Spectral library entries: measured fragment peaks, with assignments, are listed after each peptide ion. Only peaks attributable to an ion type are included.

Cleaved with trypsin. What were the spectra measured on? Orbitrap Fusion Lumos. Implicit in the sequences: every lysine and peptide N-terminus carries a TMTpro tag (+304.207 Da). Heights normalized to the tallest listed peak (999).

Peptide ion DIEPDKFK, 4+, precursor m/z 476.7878
120.081 105 immonium F
185.092 80 internal-PD-CO
213.086 110 internal-PD
299.698 30 y2 2+
305.214 201 cleaved tag
414.928 74 y5 3+
420.241 999 b1
451.320 397 y1
505.330 135 a2
515.849 260 y3 2+
533.325 725 b2
548.338 38 internal-DK
573.361 212 y4 2+
598.387 217 y2
612.885 23 y5-H2O 2+
621.888 454 y5 2+
634.371 94 a3
645.388 51 internal-PDK
653.879 33 b6 2+
662.367 368 b3
792.456 25 internal-PDKF
874.444 26 b5
Assignment confidence: high, 99%

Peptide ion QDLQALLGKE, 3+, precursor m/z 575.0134
305.213 254 cleaved tag
433.272 124 b1
548.296 999 b2
580.362 182 y2
637.383 880 y3
661.383 633 b3
750.466 338 y4
789.440 345 b4
860.477 600 b5
Assignment confidence: high, 99%

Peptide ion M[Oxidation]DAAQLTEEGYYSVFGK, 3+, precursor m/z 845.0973
136.075 318 immonium Y
231.097 88 internal-TE
316.113 96 internal-EEG
360.140 98 internal-TEE
417.161 99 internal-TEEG
451.321 235 y1
503.277 55 b2-CH4SO
508.341 786 y2
567.276 141 b2
638.313 210 b3
645.353 82 b4-CH4SO
655.410 999 y3
709.351 340 b4
754.477 215 y4
773.411 77 b5-CH4SO
837.409 666 b5
841.509 290 y5
886.496 63 b6-CH4SO
950.493 448 b6
1004.572 169 y6
1051.542 154 b7
1180.580 101 b8
1309.626 83 b9
1366.645 124 b10
Assignment confidence: high, 99%

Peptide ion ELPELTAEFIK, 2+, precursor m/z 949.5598
305.214 104 cleaved tag
340.186 83 internal-LPE
406.262 114 a1
434.257 999 b1
451.320 686 y1
519.346 176 a2
547.341 873 b2
564.404 298 y2
641.313 80 internal-PELTAE
711.472 310 y3
745.446 61 a4
773.436 325 b4
840.515 204 y4
858.529 56 a5
886.520 230 b5
911.551 202 y5
940.557 84 p-H2O 2+
969.556 61 b6-H2O
987.568 165 b6
1012.600 228 y6
1058.603 117 b7
1125.688 127 y7
1187.646 311 b8
1334.716 236 b9
1351.779 575 y9
1447.799 163 b10
1464.862 139 y10
Assignment confidence: high, 99%

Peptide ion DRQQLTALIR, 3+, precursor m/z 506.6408
175.119 918 y1
271.176 212 y2-NH3
288.202 149 y2
288.675 169 b2 2+
305.215 126 cleaved tag
344.190 136 b3-NH3 2+
401.286 153 y3
420.241 803 b1
472.324 239 y4
549.839 417 y9 2+
550.343 569 y9 2+ 13C
559.317 999 b7 2+
573.372 565 y5
814.510 216 y7
942.570 234 y8
Assignment confidence: high, 99%

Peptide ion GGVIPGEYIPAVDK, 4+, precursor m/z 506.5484
136.075 64 immonium Y
155.081 59 internal-PG
169.097 63 internal-PA
284.123 327 internal-PGE
293.112 21 internal-EY
305.213 42 cleaved tag
350.134 59 internal-GEY
362.236 31 b1
383.192 35 internal-PAVD
391.262 19 a2
397.207 19 internal-IPGE
417.256 50 y5 2+
419.257 322 b2
447.187 405 internal-PGEY
451.320 317 y1
490.331 340 a3
518.325 999 b3
560.270 223 internal-PGEYI
566.346 527 y2
603.414 50 a4
631.409 411 b4
665.414 153 y3
736.451 71 y4
833.504 304 y5
914.525 67 b7
1077.589 30 b8
Assignment confidence: high, 99%